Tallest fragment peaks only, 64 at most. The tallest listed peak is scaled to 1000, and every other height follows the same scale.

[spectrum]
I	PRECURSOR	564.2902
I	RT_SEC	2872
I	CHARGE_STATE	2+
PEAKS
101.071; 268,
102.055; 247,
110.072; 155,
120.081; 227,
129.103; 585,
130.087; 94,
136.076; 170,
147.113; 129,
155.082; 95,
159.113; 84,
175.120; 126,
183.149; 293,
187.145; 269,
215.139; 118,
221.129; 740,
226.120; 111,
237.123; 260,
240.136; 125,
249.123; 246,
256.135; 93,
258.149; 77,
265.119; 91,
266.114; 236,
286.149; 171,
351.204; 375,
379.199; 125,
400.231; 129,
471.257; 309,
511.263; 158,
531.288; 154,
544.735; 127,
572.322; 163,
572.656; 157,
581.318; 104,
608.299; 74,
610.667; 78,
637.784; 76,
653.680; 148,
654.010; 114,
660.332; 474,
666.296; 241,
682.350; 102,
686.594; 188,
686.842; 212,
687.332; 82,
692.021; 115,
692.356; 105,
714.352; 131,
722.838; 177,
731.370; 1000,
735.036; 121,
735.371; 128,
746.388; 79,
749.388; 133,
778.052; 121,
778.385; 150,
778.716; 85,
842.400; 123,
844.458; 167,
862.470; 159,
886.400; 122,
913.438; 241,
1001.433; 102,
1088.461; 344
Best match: EGPLAEENLR
Conf.: firm, 99%
Mods: none; Formula: C47H78N14O18; Calculated monoisotopic mass: 1126.5619 Da; Mass error: +3.5 ppm; Backbone bonds with an ion: 6 of 9
Labelled peaks: a1 102.055; y1 175.120; b3-H2O 266.114; b4-H2O 379.199; y8(2+) 471.257; y4 531.288; y5 660.332; y6 731.370; y7 844.458

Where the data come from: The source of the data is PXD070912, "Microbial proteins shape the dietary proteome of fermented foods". Experimental condition: material: tempeh; extract: SDS lysate, S-Trap tryptic peptides. For digestion, trypsin was used. Instrument = Orbitrap Exploris 480; fragmentation = HCD.